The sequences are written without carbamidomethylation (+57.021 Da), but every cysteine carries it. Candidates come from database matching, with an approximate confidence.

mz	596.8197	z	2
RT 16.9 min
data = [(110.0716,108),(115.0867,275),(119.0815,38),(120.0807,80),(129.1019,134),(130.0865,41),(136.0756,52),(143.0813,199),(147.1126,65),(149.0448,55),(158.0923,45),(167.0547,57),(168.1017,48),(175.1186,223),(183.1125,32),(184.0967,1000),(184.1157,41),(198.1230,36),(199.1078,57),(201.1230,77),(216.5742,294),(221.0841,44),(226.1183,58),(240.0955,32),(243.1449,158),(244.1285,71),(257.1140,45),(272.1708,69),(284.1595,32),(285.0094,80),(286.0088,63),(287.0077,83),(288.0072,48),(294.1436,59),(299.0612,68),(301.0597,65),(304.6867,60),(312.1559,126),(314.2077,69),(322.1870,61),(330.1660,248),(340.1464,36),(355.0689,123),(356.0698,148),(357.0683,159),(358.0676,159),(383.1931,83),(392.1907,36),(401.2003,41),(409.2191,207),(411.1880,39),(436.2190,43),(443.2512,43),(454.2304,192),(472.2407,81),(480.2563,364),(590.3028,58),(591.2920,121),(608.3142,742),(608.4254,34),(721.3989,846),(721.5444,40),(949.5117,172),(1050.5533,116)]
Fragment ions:
721.3989,y6
608.3142,y5
480.2563,y4
115.0867,a2
330.1660,internal TK[Succinyl]
175.1186,y1
409.2191,y3
143.0813,b2
454.2304,b4-18
949.5117,y7
312.1559,internal TK[Succinyl]-18
591.2920,y5-17
1050.5533,y8
383.1931,internal ATK[Succinyl]-18
472.2407,b4
120.0807,immonium F
244.1285,b3
322.1870,y2
590.3028,y5-18
226.1183,b3-18
158.0923,y1-17
443.2512,internal TK[Succinyl]I
401.2003,internal ATK[Succinyl]
392.1907,y3-17
284.1595,b5-18(2+)
Best match: AATK[Succinyl]IQASFR [very strong]
PTMs: succinylation on K4 | Precursor error: +0.1 ppm | Cleavages seen: 8 of 9 | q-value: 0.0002 | Protein: Neuromodulin (Gap43, P06837) | Taxon: Mus musculus | Precursor neutral mass: 1191.625 Da | Residues the ladder does not order: none

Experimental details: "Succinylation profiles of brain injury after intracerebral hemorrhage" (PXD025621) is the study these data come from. The origin of the sample is Mus musculus. Peptides were produced with trypsin as the protease. Fragmentation by HCD; spectra measured on Q Exactive HF.